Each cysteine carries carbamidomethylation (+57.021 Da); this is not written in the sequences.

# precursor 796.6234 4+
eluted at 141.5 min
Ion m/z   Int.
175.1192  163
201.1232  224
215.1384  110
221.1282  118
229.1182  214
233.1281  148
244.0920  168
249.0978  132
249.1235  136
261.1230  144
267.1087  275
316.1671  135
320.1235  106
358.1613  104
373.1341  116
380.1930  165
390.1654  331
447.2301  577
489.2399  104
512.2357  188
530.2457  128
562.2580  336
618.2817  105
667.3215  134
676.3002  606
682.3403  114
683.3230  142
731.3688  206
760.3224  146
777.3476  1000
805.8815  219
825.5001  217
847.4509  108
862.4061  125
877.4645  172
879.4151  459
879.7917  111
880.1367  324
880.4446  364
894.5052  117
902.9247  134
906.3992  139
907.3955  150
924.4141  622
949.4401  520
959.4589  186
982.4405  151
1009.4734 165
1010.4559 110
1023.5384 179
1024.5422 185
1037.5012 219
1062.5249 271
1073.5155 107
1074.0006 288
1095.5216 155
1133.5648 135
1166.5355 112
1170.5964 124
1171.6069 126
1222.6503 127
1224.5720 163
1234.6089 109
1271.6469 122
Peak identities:
- y1 +R, 175.1192
- y5, 447.2301
- y6 +D, 562.2580
- y7 +N, 676.3002
- y8 +T, 777.3476
- y9 +F, 924.4141
- y10 +L, 1037.5012
- y11 +E, 1166.5355
- b2 +EH, 267.1087
- b3 +L, 380.1930
- b6 +GMV, 667.3215
- b8 +EW, 982.4405
- b9 +L, 1095.5216
- b10 +E, 1224.5720
- b13^2 +KEE, 805.8815
- b14^2 +F, 879.4151
- b16^2 +PY, 1009.4734
- b17^2 +E, 1074.0006
- y8-NH3, 760.3224
- y9-H2O, 906.3992
- y9-NH3, 907.3955
- b2-H2O, 249.0978
- internal VE-CO, 201.1232
- internal FT-CO, 221.1282
- internal VE, 229.1182
- internal PY-CO, 233.1281
- internal FT, 249.1235
- internal PY, 261.1230
- internal PYE, 390.1654
Proposed peptide: EHLGMVEWLEKEEFPYELFTNDGSAGR (confidence 99%)
Share of listed intensity explained: 57% | Backbone bonds with an ion: 16 of 26 | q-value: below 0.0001 | Source protein: Dihydroorotate dehydrogenase B (NAD(+)), electron transfer subunit homolog (aq_1305, O67329) | Observed mass: 3182.464 Da | Order taken from the database: E1-H2, G4-V6, E7-W8, K11-E13, P15-Y16, G23-G26

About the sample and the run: The sample material stems from Aquifex aeolicus. Conditions of this sample: strain: VF5; material: cells; medium: SME mineral medium with thiosulfate under H2/CO2; time: late exponential phase; extract: total protein extract (5% SDS), S-Trap digestion. The peptides result from digestion with trypsin. Tandem mass spectra were obtained on Q Exactive by means of HCD fragmentation.